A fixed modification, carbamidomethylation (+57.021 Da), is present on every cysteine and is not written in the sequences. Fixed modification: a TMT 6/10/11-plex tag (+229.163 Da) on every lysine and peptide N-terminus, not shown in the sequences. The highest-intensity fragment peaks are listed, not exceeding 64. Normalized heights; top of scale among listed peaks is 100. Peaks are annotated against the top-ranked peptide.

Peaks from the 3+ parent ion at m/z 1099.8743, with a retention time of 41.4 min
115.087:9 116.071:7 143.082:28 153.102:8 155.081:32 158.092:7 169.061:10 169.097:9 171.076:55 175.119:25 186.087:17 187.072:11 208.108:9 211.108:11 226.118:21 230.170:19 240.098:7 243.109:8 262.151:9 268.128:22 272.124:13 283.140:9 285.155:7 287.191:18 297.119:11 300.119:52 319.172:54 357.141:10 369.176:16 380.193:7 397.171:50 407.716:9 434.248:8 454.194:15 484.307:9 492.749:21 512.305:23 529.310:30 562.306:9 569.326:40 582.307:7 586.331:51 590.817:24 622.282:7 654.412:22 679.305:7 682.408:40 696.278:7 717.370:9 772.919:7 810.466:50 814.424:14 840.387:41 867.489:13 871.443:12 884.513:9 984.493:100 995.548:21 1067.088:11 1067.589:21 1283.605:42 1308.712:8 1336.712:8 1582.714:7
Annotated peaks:
y1: 175.12
y2: 262.15
y3: 319.17
y5: 529.31
y6: 586.33
y7: 717.37
y8: 814.42
y8++: 407.72
y9: 871.44
y10: 984.49
y10++: 492.75
y13: 1283.61
y16: 1582.71
y17++: 840.39
b1: 287.19
b3: 512.31
b4: 569.33
b5: 682.41
b6: 810.47
b7: 867.49
b8: 995.55
b12: 1336.71
y1-NH3: 158.09
y6-NH3++: 285.16
a3: 484.31
a5: 654.41
int P(ox)G-CO: 143.08
int GP: 155.08
int GE-H2O: 169.06
int PA: 169.10
int P(ox)G: 171.08
int QG: 186.09
int GE: 187.07
int PP(ox): 211.11
int PQ: 226.12
int QGG: 243.11
int GPP(ox): 268.13
int PQG: 283.14
int P(ox)GE: 300.12
int GEP(ox)G: 357.14
int PP(ox)GE: 397.17
intact tag: 230.17
ID: GPQGLQGQQGGVGPAGPP(ox)GEP(ox)GEP(ox)GPMGPIGSR (moderate)
Measured neutral mass: 3296.601 Da

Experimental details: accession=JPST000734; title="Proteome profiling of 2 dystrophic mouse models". Sampled organism(s): Mus musculus. Protease used: trypsin. Precursors were fragmented using HCD; instrument: Q Exactive.